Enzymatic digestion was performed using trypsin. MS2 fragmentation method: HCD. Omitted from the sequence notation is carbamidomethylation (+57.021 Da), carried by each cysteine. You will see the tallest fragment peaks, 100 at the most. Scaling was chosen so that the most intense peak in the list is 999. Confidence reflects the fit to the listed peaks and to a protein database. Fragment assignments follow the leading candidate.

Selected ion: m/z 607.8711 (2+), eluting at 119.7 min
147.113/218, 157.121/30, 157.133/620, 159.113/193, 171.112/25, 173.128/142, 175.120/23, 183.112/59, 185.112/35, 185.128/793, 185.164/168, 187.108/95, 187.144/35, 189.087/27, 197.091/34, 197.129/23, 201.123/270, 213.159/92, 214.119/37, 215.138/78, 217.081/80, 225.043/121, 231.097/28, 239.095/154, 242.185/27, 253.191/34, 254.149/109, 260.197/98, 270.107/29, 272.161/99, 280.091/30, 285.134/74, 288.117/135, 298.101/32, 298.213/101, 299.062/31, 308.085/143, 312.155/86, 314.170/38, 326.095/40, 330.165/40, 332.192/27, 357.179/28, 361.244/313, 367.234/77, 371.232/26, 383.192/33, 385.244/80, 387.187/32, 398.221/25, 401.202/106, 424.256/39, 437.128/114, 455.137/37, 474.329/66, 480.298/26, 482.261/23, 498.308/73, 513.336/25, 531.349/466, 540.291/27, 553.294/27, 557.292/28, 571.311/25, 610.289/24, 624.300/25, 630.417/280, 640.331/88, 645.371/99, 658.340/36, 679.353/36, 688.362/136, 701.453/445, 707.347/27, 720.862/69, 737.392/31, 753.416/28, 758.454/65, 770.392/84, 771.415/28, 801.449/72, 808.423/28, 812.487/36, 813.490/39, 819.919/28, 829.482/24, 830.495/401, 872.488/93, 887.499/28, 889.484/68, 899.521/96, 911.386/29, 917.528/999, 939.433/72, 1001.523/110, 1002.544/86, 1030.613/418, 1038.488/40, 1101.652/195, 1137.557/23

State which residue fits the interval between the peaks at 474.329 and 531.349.
The observed gap, 57.020, agrees with the residue mass of glycine (G), 57.021.

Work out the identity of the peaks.
- 147.113: y1 +K
- 260.197: y2 +L
- 361.244: y3 +T
- 474.329: y4 +L
- 531.349: y5 +G
- 630.417: y6 +V
- 701.453: y7 +A
- 830.495: y8 +E
- 917.528: y9 +S
- 1030.613: y10 +L
- 1101.652: y11 +A
- 185.128: b2 +LA
- 298.213: b3 +L
- 385.244: b4 +S
- 242.185: y2-H2O
- 513.336: y5-H2O
- 812.487: y8-H2O
- 899.521: y9-H2O
- 367.234: b4-H2O
- 157.133: a2
- 171.112: internal AV
- 173.128: internal LS-CO
- 183.112: internal LS-H2O
- 187.144: internal LT-CO
- 189.087: internal SE-CO
- 197.129: internal LT-H2O
- 201.123: internal LS
- 215.138: internal LT
- 217.081: internal SE
- 254.149: internal ALS-H2O
- 270.107: internal SEA-H2O
- 272.161: internal ALS
- 288.117: internal SEA
- 312.155: internal LSE-H2O
- 330.165: internal LSE
- 357.179: internal EAVG
- 371.232: internal VGLT
- 387.187: internal SEAV
- 401.202: internal ALSE

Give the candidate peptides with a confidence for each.
LALSEAVGLTLK
Confidence: almost certain
Alternatives: none found

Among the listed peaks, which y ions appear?
y1, y2, y3, y4, y5, y6, y7, y8, y9, y10 and y11.

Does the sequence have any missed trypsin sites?
The peptide contains none.